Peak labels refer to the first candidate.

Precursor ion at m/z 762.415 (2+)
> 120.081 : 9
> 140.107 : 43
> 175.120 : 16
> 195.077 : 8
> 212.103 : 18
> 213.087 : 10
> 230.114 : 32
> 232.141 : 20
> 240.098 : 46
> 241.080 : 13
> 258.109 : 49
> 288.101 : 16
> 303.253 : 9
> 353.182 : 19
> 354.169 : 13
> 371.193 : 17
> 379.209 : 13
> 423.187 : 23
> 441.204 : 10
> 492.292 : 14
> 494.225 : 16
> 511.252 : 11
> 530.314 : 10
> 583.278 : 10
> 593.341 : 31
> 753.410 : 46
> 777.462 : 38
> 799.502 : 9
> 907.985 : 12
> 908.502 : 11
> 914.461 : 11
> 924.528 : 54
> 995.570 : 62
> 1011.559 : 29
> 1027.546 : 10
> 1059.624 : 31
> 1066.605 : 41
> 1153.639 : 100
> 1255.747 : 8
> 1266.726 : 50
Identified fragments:
175.12,y1
232.14,y2
379.21,y3
492.29,y4
593.34,y5
777.46,y6
924.53,y7
995.57,y8
1066.61,y9
1153.64,y10
1266.73,y11
258.11,b2
371.19,b3
240.10,b2-H2O
241.08,b2-NH3
353.18,b3-H2O
354.17,b3-NH3
511.25,b5-H2O
583.28,b6-NH3
914.46,b8-NH3
230.11,a2
753.41,parent-H2O++
120.08,F immonium
Likeliest peptide: QEISAAFK[+56.0262]TLFGR
Reliability: fairly high, 90%
Chemical formula: C70H110N18O20 | Bonds covered: 11 of 12 | Source protein: Annexin A5 (ANXA5, P08758) | Taxon: Homo sapiens | Measured neutral mass: 1522.815 Da | Stretches of unproven order: Q1-E2

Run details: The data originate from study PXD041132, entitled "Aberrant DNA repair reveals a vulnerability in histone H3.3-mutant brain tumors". The sample under study is from Homo sapiens. Digestion: trypsin. Fragment spectra were generated by HCD and measured on Q Exactive HF.